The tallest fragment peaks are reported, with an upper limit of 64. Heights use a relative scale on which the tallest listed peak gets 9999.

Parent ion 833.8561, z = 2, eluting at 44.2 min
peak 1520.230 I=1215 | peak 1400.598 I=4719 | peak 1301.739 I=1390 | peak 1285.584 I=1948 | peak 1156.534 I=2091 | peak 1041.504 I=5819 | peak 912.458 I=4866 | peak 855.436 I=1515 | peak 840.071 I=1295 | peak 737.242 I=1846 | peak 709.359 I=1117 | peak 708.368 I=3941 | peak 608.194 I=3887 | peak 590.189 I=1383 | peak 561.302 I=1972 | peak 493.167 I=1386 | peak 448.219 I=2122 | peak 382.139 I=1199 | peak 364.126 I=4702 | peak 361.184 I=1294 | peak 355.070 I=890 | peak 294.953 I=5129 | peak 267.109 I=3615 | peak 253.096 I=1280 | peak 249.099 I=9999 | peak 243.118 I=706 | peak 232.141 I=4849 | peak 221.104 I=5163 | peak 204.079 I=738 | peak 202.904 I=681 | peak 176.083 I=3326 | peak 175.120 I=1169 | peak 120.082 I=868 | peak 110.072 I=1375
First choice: EHDEDEGFFLSEGR - very strong
PTMs: none
Chemical formula: C71H99N19O28
Calculated monoisotopic mass: 1665.6907 Da
Error: +4.2 ppm
Intensity explained: 73%
Protein's organism: Homo sapiens
Precursor neutral mass: 1665.698 Da
Peak annotations:
m/z 110.07: immonium H
m/z 120.08: immonium F
m/z 175.12: y1
m/z 232.14: y2
m/z 249.10: b2-H2O
m/z 267.11: b2
m/z 361.18: y3
m/z 364.13: b3-H2O
m/z 382.14: b3
m/z 448.22: y4
m/z 493.17: b4-H2O
m/z 561.30: y5
m/z 608.19: b5-H2O
m/z 708.37: y6
m/z 737.24: b6-H2O
m/z 855.44: y7
m/z 912.46: y8
m/z 1041.50: y9
m/z 1156.53: y10
m/z 1285.58: y11
m/z 1400.60: y12

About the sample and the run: Material from Homo sapiens was analysed. The technique used to fragment the peptides was HCD.